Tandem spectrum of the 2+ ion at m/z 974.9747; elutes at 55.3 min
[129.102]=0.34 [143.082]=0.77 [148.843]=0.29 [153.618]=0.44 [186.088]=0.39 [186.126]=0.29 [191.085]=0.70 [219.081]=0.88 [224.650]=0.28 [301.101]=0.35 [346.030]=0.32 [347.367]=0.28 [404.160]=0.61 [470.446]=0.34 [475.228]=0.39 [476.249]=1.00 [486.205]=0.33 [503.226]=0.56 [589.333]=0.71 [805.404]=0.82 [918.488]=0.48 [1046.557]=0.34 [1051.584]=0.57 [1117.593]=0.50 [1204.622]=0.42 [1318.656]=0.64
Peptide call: SMANVQNSAQISEINSQK - 0.99
Modified residues: none; Calculated mass: 1947.9320 Da; Precursor error: +1.5 ppm; Share of listed intensity explained: 67%
What each peak is: y1-18 at 129.102; int. AN at 186.088; a2 at 191.085; b2 at 219.081; b4 at 404.160; y4 at 476.249; b5-17 at 486.205; b5 at 503.226; y5 at 589.333; y7 at 805.404; y8 at 918.488; y9 at 1046.557; y10 at 1117.593; y11 at 1204.622; y12 at 1318.656

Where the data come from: The sample: organism: Clostridium kluyveri-dominated enrichment culture; material: cell pellet; medium: mineral medium. Proteins were cut into peptides with trypsin. For these measurements the instrument was Q Exactive and fragmentation was done by HCD.